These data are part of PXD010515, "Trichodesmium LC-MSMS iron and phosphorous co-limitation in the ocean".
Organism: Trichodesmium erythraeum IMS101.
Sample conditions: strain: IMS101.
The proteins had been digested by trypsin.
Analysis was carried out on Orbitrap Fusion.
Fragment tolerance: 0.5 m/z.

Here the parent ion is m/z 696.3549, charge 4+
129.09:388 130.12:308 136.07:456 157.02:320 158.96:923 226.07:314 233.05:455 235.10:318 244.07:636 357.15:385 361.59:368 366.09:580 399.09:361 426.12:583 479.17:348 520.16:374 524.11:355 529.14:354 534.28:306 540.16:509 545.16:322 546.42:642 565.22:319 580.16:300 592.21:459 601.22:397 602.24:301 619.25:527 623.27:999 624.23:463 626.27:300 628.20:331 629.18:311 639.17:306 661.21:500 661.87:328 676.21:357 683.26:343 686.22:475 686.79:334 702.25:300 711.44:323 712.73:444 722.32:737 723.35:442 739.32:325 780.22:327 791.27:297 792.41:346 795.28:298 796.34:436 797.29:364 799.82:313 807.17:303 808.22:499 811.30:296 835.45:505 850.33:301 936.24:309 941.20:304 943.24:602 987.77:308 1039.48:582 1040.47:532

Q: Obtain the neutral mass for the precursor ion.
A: 2781.390 Da, from (m/z − 1.00728) × 4.

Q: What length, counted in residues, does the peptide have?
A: 23 amino acid residues.

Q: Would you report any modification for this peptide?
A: Modifications to report: none.

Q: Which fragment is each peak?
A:
y2: 244.07
y3: 357.15
y5: 623.27
y6: 722.32
y7: 835.45
y9: 1039.48
y2-H2O: 226.07
b10-H2O^2+ or b10-NH3^2+: 626.27
b13^2+ or b7-NH3: 808.22
W immonium: 158.96
y5 iso1: 624.23
y6 iso1: 723.35

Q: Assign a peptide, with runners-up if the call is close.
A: QGEEPHFKEWFLSQGFIVHELPK, probability 99%

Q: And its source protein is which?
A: ornithine cyclodeaminase (Tery_4659, Q10VU6), residues 91 to 113.